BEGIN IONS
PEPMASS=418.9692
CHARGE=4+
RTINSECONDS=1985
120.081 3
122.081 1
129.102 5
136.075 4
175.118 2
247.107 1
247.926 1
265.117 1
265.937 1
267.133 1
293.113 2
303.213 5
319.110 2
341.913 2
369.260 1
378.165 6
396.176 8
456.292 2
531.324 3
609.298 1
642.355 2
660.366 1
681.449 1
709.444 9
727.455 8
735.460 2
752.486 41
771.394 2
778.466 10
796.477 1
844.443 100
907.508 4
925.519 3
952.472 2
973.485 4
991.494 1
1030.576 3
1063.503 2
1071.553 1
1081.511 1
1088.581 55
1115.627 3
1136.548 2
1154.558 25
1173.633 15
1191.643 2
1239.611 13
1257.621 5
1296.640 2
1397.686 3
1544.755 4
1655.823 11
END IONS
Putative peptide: KFTSKEYEEIDKR
Estimated probability: 90%
Mods: none | Calculated mass: 1671.8468 Da | Precursor error: +0.5 ppm | Explained intensity: 9% | Backbone bonds with an ion: 9 of 12 | Protein match: Phospholipid-transporting ATPase IF (ATP11B, Q9Y2G3) | Position in protein: 634-646 | Neutral mass: 1671.848 Da | Order not fixed by the main ion series: S4-K5, Y7-E8, I10-D11
Fragment annotation: 120.081 Imm-F; 136.075 Imm-Y; 175.118 y1; 303.213 y2; 531.324 y4; 642.355 y5-H2O; 660.366 y5; 771.394 y6-H2O; 952.472 y7; 1063.503 y8-H2O; 1081.511 y8; 1296.640 y10; 1397.686 y11; 1544.755 y12

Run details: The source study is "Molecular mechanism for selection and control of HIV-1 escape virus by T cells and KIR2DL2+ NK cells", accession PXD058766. Organisms in this study: Homo sapiens and Human immunodeficiency virus 1. The study examines how HLA-C*12:02-restricted CD8+ T cells select an HIV-1 Pol escape mutant (PolV472A) and how KIR2DL2+ NK cells recognise cells infected with it. HLA class I immunopeptidomes were profiled from CD4.221-C*12:02 cells infected with wild-type NL4-3 or the PolV472A mutant virus, each sample split into odd and even HPLC fraction pools. The sample: strain: CD4.221-C*12:02; material: B lymphoblastoid cells; treatment: HIV-1 NL4-3 infection; genotype: virus wild type; time: 3 days post infection; extract: HLA class I peptides (W6/32 immunoprecipitation); fraction: even fraction pool. No digest: the peptides were measured without adding a protease. For these measurements the instrument was Q Exactive HF.